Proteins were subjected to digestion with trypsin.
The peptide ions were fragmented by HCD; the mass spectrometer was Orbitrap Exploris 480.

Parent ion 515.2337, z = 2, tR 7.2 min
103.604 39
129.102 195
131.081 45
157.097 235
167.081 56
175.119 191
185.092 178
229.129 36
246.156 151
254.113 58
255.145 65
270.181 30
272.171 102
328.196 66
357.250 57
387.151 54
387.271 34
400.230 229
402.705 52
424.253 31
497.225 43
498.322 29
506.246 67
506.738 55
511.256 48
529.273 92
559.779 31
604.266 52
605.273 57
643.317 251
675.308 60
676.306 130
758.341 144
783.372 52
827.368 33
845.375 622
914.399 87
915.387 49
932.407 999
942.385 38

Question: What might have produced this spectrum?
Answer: PSSDNEGAPR - very strong

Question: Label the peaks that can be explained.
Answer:
a2 157.097
b2-H2O 167.081
y1 175.119
b2 185.092
b3-H2O 254.113
y2-NH3 255.145
y2 272.171
b4 387.151
y4 400.230
y5 529.273
y6 643.317
y7 758.341
y8-H2O 827.368
y8 845.375
y9-H2O 914.399
y9-NH3 915.387
y9 932.407